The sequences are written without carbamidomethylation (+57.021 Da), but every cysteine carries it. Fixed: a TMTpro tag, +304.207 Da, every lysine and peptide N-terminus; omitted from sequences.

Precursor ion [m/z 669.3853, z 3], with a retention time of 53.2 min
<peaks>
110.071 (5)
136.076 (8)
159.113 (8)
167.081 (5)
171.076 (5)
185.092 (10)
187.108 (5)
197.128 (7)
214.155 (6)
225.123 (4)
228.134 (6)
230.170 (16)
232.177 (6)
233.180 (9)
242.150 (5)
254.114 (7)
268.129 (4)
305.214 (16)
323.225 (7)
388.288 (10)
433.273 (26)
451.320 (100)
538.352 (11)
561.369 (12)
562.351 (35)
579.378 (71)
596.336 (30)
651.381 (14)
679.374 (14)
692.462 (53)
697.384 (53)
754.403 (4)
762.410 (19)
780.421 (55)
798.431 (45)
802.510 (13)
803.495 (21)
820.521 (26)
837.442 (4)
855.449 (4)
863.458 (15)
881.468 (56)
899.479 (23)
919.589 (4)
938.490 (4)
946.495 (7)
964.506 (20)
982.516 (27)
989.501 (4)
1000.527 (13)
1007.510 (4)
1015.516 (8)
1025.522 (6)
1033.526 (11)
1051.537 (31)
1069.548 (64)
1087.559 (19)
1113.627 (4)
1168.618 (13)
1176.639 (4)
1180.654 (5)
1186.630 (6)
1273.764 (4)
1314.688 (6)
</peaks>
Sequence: QYTTTTSVQLQK - 99%
Modified residues: only the fixed ones
Monoisotopic mass: 2005.1341 Da
Matched intensity: 75%
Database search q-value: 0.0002
Species: Rattus norvegicus
Measured neutral mass: 2005.134 Da
Residues whose order the peaks leave open: none
Peak assignments:
y1	451.320
y2	579.378
y3	692.462
y4	820.521
y5	919.589
b1	433.273
b2	596.336
b3	697.384
b4	798.431
b5	899.479
b6	1000.527
b7	1087.559
b8	1186.630
b9	1314.688
y2-H2O	561.369
y2-NH3	562.351
y4-H2O	802.510
y4-NH3	803.495
b3-H2O	679.374
b4-H2O	780.421
b5-H2O	881.468
b6-H2O	982.516
b7-H2O	1069.548
b8-H2O	1168.618
int(SV-CO)	159.113
int(SV)	187.108
int(QL-CO)	214.155
int(VQ)	228.134
int(QL)	242.150
immonium Y	136.076
intact tag	305.214

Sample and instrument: The sample was obtained from Rattus norvegicus. Experimental condition: material: hippocampus; time: aged (70 weeks old at start); tmt mix: ethanol gavage and water gavage rats; fraction: 8. Protein cleavage by trypsin. For these measurements the instrument was Q Exactive HF.